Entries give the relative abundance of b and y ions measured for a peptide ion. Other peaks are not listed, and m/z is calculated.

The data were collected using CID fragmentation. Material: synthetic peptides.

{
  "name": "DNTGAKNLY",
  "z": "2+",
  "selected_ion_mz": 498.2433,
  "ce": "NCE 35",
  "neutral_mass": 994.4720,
  "peaks": [[880.4523, 1, "y8"], [814.4053, 999, "b8"], [766.4094, 180, "y7"], [701.3213, 86, "b7"], [665.3617, 301, "y6"], [608.3402, 72, "y5"], [587.2784, 35, "b6"], [537.3031, 132, "y4"], [459.1834, 80, "b5"], [409.2082, 30, "y3"], [407.7063, 200, "b8++"], [388.1463, 14, "b4"], [383.7083, 19, "y7++"], [351.1643, 6, "b7++"], [331.1248, 102, "b3"], [295.1652, 56, "y2"], [294.1428, 1, "b6++"], [269.1552, 6, "y4++"], [230.0771, 155, "b2"], [182.0812, 468, "y1"]]
}

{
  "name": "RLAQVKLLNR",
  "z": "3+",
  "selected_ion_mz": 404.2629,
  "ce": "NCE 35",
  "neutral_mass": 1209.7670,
  "peaks": [[941.5891, 3, "y8"], [922.6196, 1, "b8"], [870.5519, 2, "y7"], [809.5356, 2, "b7"], [742.4934, 19, "y6"], [696.4515, 99, "b6"], [643.4250, 167, "y5"], [568.3566, 576, "b5"], [527.8402, 76, "y9++"], [518.8349, 25, "b9++"], [515.3300, 999, "y4"], [471.2982, 27, "y8++"], [469.2881, 351, "b4"], [461.8135, 40, "b8++"], [435.7796, 3, "y7++"], [405.2714, 1, "b7++"], [402.2459, 2, "y3"], [371.7503, 42, "y6++"], [348.7294, 9, "b6++"], [341.2296, 74, "b3"], [322.2161, 136, "y5++"], [289.1619, 122, "y2"], [284.6819, 2, "b5++"], [270.1924, 24, "b2"], [258.1686, 47, "y4++"], [235.1477, 23, "b4++"], [175.1190, 134, "y1"], [171.1184, 4, "b3++"]]
}

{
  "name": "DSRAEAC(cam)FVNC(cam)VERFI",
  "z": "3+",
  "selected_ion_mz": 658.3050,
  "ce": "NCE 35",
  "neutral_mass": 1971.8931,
  "peaks": [[1414.6606, 2, "y11"], [1183.5929, 66, "y9"], [1150.4946, 14, "b10"], [1036.5244, 45, "y8"], [1036.4517, 45, "b9"], [937.4560, 156, "y7"], [937.3832, 156, "b8"], [929.4404, 40, "y15++"], [921.4065, 999, "b15++"], [847.8723, 599, "b14++"], [823.4131, 135, "y6"], [790.3148, 142, "b7"], [772.3552, 124, "y12++"], [769.8218, 138, "b13++"], [707.8339, 41, "y11++"], [705.3005, 117, "b12++"], [672.3154, 51, "y10++"], [663.3824, 54, "y5"], [630.2842, 716, "b6"], [592.3000, 776, "y9++"], [564.3140, 229, "y4"], [559.2471, 149, "b5"], [518.7659, 217, "y8++"], [518.7295, 217, "b9++"], [469.2317, 133, "y7++"], [469.1953, 133, "b8++"], [435.2714, 68, "y3"], [430.2045, 106, "b4"], [412.2102, 43, "y6++"], [395.6610, 47, "b7++"], [359.1674, 39, "b3"], [332.1949, 18, "y5++"], [280.1272, 20, "b5++"], [279.1703, 74, "y2"], [218.1394, 7, "y3++"], [203.0663, 13, "b2"]]
}

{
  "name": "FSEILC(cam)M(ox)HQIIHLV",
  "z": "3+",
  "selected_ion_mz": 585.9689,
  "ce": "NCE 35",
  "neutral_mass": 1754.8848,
  "peaks": [[1388.6702, 2, "b11"], [1279.6649, 1, "y10"], [1275.5861, 1, "b10"], [1166.5809, 1, "y9"], [1162.5020, 1, "b9"], [1034.4434, 1, "b8"], [1006.5502, 2, "y8"], [897.3845, 4, "b7"], [859.5148, 8, "y7"], [819.9102, 30, "b13++"], [804.9155, 451, "y13++"], [763.3682, 128, "b12++"], [761.3995, 999, "y12++"], [750.3491, 11, "b6"], [722.4559, 13, "y6"], [696.8782, 465, "y11++"], [694.8387, 11, "b11++"], [640.3361, 579, "y10++"], [638.2966, 40, "b10++"], [594.3973, 12, "y5"], [590.3184, 3, "b5"], [583.7941, 1, "y9++"], [581.7546, 1, "b9++"], [517.7253, 10, "b8++"], [503.7787, 62, "y8++"], [481.3133, 23, "y4"], [477.2344, 60, "b4"], [430.2610, 16, "y7++"], [368.2292, 35, "y3"], [364.1503, 61, "b3"], [361.7316, 1, "y6++"], [241.1603, 1, "y4++"], [235.1077, 78, "b2"], [231.1703, 11, "y2"]]
}

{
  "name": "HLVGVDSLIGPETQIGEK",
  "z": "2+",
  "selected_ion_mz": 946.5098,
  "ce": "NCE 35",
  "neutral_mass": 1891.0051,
  "peaks": [[1754.9535, 10, "y17"], [1745.9069, 32, "b17"], [1641.8694, 296, "y16"], [1616.8643, 11, "b16"], [1559.8428, 79, "b15"], [1542.8010, 256, "y15"], [1485.7795, 32, "y14"], [1446.7587, 43, "b14"], [1386.7111, 271, "y13"], [1318.7002, 27, "b13"], [1271.6842, 353, "y12"], [1217.6525, 78, "b12"], [1184.6521, 97, "y11"], [1088.6099, 20, "b11"], [1071.5681, 474, "y10"], [991.5571, 272, "b10"], [958.4840, 999, "y9"], [934.5356, 763, "b9"], [901.4625, 404, "y8"], [877.9803, 19, "y17++"], [873.4570, 43, "b17++"], [821.4516, 356, "b8"], [821.4384, 356, "y16++"], [804.4098, 89, "y7"], [780.4250, 22, "b15++"], [743.3934, 21, "y14++"], [708.3675, 63, "b7"], [675.3672, 114, "y6"], [659.8537, 11, "b13++"], [636.3457, 8, "y12++"], [621.3355, 207, "b6"], [609.3299, 20, "b12++"], [574.3195, 35, "y5"], [536.2877, 11, "y10++"], [506.3085, 130, "b5"], [496.2822, 6, "b10++"], [446.2609, 57, "y4"], [407.2401, 29, "b4"], [350.2187, 48, "b3"], [333.1768, 79, "y3"], [276.1554, 6, "y2"]]
}

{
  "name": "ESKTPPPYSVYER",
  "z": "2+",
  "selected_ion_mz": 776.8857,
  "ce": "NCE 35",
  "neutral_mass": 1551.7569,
  "peaks": [[1423.7216, 1, "y12"], [1378.6525, 36, "b12"], [1336.6896, 3, "y11"], [1249.6100, 30, "b11"], [1208.5946, 148, "y10"], [1107.5470, 999, "y9"], [1086.5466, 6, "b10"], [1010.4942, 99, "y8"], [987.4782, 5, "b9"], [913.4414, 51, "y7"], [900.4462, 4, "b8"], [816.3887, 15, "y6"], [737.3828, 55, "b7"], [712.3644, 142, "y12++"], [668.8484, 218, "y11++"], [653.3253, 34, "y5"], [640.3301, 14, "b6"], [625.3086, 8, "b11++"], [604.8010, 38, "y10++"], [566.2933, 16, "y4"], [554.2771, 196, "y9++"], [543.2773, 20, "b5"], [505.7507, 33, "y8++"], [494.2427, 4, "b9++"], [467.2249, 14, "y3"], [457.2243, 21, "y7++"], [446.2245, 174, "b4"], [369.1951, 6, "b7++"], [345.1768, 57, "b3"], [304.1616, 7, "y2"]]
}

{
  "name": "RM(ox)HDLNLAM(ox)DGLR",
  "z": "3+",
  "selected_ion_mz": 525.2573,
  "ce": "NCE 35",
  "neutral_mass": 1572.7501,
  "peaks": [[1133.5619, 3, "y10"], [1018.5350, 20, "y9"], [967.4778, 14, "b8"], [905.4509, 171, "y8"], [896.4407, 64, "b7"], [791.4080, 182, "y7"], [783.3566, 120, "b6"], [709.3318, 5, "y12++"], [700.3265, 46, "b12++"], [678.3239, 777, "y6"], [669.3137, 131, "b5"], [643.7844, 20, "b11++"], [635.8141, 20, "y11++"], [615.2737, 143, "b10++"], [607.2868, 674, "y5"], [567.2846, 15, "y10++"], [557.7603, 128, "b9++"], [556.2296, 195, "b4"], [509.7711, 56, "y9++"], [484.2426, 551, "b8++"], [460.2514, 195, "y4"], [453.2291, 70, "y8++"], [448.7240, 963, "b7++"], [441.2027, 67, "b3"], [396.2076, 108, "y7++"], [392.1819, 999, "b6++"], [345.2245, 150, "y3"], [339.6656, 67, "y6++"], [335.1605, 179, "b5++"], [304.1471, 53, "y5++"], [304.1438, 53, "b2"], [288.2030, 15, "y2"], [278.6185, 261, "b4++"], [221.1050, 17, "b3++"], [175.1190, 25, "y1"], [173.1159, 8, "y3++"]]
}

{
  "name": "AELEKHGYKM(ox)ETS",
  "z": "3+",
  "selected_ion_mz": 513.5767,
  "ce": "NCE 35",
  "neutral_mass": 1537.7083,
  "peaks": [[1203.5826, 1, "b10"], [1096.5092, 1, "y9"], [968.4142, 18, "y8"], [928.4523, 4, "b8"], [831.3553, 56, "y7"], [774.3339, 14, "y6"], [765.3890, 1, "b7"], [734.3428, 64, "y12++"], [717.3401, 165, "b12++"], [708.3675, 67, "b6"], [669.8215, 999, "y11++"], [666.8163, 57, "b11++"], [613.2795, 177, "y10++"], [611.2705, 26, "y5"], [602.2950, 12, "b10++"], [571.3086, 10, "b5"], [548.7582, 99, "y9++"], [528.7773, 8, "b9++"], [483.1755, 64, "y4"], [464.7298, 10, "b8++"], [443.2137, 44, "b4"], [416.1813, 50, "y7++"], [387.6706, 10, "y6++"], [383.1981, 21, "b7++"], [354.6874, 23, "b6++"], [336.1401, 19, "y3"], [314.1711, 22, "b3"], [306.1389, 1, "y5++"], [286.1579, 9, "b5++"], [207.0975, 14, "y2"], [201.0870, 129, "b2"]]
}

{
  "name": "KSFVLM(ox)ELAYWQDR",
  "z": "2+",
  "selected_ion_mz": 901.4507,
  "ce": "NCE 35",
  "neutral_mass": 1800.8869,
  "peaks": [[1673.7992, 132, "y13"], [1627.7825, 175, "b13"], [1586.7672, 112, "y12"], [1512.7555, 49, "b12"], [1439.6987, 150, "y11"], [1384.6970, 135, "b11"], [1340.6304, 441, "y10"], [1227.5463, 491, "y9"], [1198.6177, 356, "b10"], [1080.5109, 452, "y8"], [1035.5543, 316, "b9"], [964.5172, 232, "b8"], [951.4683, 488, "y7"], [851.4332, 268, "b7"], [838.3842, 999, "y6"], [837.4033, 229, "y13++"], [814.3949, 41, "b13++"], [793.8872, 107, "y12++"], [767.3471, 850, "y5"], [722.3906, 97, "b6"], [720.3530, 31, "y11++"], [670.8188, 43, "y10++"], [614.2768, 19, "y9++"], [604.2838, 691, "y4"], [575.3552, 177, "b5"], [518.2808, 17, "b9++"], [476.2378, 17, "y7++"], [462.2711, 118, "b4"], [426.2202, 28, "b7++"], [418.2045, 184, "y3"], [363.2027, 43, "b3"], [290.1459, 38, "y2"]]
}

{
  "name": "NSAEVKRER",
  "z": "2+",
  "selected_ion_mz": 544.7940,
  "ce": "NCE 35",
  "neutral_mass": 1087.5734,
  "peaks": [[974.5378, 3, "y8"], [914.4690, 999, "b8"], [887.5057, 115, "y7"], [816.4686, 69, "y6"], [785.4265, 83, "b7"], [687.4260, 186, "y5"], [629.3253, 32, "b6"], [588.3576, 178, "y4"], [501.2303, 183, "b5"], [487.7725, 351, "y8++"], [460.2627, 113, "y3"], [457.7382, 86, "b8++"], [444.2565, 334, "y7++"], [408.7379, 30, "y6++"], [402.1619, 178, "b4"], [344.2166, 689, "y5++"], [315.1663, 12, "b6++"], [304.1616, 165, "y2"], [294.6824, 50, "y4++"], [273.1194, 100, "b3"], [202.0822, 193, "b2"], [175.1190, 620, "y1"]]
}

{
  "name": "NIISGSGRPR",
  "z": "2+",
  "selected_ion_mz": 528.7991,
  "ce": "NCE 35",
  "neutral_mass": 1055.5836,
  "peaks": [[942.5479, 2, "y9"], [882.4792, 56, "b9"], [829.4639, 576, "y8"], [785.4265, 358, "b8"], [716.3798, 999, "y7"], [629.3478, 350, "y6"], [629.3253, 350, "b7"], [572.3263, 110, "y5"], [572.3038, 110, "b6"], [485.2943, 113, "y4"], [485.2718, 113, "b5"], [471.7776, 223, "y9++"], [428.2728, 83, "y3"], [428.2504, 83, "b4"], [415.2356, 896, "y8++"], [393.2169, 14, "b8++"], [358.6935, 182, "y7++"], [341.2183, 301, "b3"], [315.1775, 69, "y6++"], [286.6668, 27, "y5++"], [272.1717, 386, "y2"], [228.1343, 512, "b2"], [175.1190, 76, "y1"]]
}

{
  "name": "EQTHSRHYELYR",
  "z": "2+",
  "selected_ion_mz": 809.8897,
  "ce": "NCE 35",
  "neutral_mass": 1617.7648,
  "peaks": [[1444.6604, 171, "b11"], [1361.6709, 1, "y10"], [1281.5970, 48, "b10"], [1260.6232, 2, "y9"], [1168.5131, 297, "b9"], [1123.5643, 27, "y8"], [1039.4705, 70, "b8"], [1036.5323, 12, "y7"], [880.4312, 352, "y6"], [876.4071, 47, "b7"], [745.3684, 999, "y11++"], [743.3723, 103, "y5"], [739.3482, 115, "b6"], [722.8339, 100, "b11++"], [681.3391, 90, "y10++"], [641.3022, 172, "b10++"], [630.8152, 95, "y9++"], [584.7601, 75, "b9++"], [583.2471, 24, "b5"], [580.3090, 50, "y4"], [562.2858, 59, "y8++"], [520.2388, 31, "b8++"], [496.2150, 29, "b4"], [451.2664, 317, "y3"], [438.7072, 6, "b7++"], [370.1777, 2, "b6++"], [359.1561, 4, "b3"], [338.1823, 33, "y2"], [258.1085, 4, "b2"]]
}